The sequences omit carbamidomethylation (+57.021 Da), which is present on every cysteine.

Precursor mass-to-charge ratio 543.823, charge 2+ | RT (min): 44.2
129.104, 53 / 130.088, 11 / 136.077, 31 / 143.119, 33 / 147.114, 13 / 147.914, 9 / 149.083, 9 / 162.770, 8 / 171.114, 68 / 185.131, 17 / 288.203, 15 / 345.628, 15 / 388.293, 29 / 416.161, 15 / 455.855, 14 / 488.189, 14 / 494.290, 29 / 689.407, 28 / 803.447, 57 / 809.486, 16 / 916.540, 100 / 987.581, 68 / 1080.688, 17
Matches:
1. VALNWDIKK	secure, 99%
Molecular formula: C51H83N13O13
Theoretical neutral mass: 1085.6233 Da
Matched intensity: 78%
Bonds covered: 6 of 8
Species: Homo sapiens
Ion assignments:
129.104, 53 <y1-H2O> / 130.088, 11 <y1-NH3> / 136.077, 31 <?> / 143.119, 33 <a2> / 147.114, 13 <y1> / 147.914, 9 <?> / 149.083, 9 <?> / 162.770, 8 <?> / 171.114, 68 <b2> / 185.131, 17 <internal AL> / 288.203, 15 <?> / 345.628, 15 <?> / 388.293, 29 <y3> / 416.161, 15 <internal NWD> / 455.855, 14 <?> / 488.189, 14 <?> / 494.290, 29 <y8(2+)> / 689.407, 28 <y5> / 803.447, 57 <y6> / 809.486, 16 <?> / 916.540, 100 <y7> / 987.581, 68 <y8> / 1080.688, 17 <?>

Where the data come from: organism=Homo sapiens. Fragmentation mode: HCD.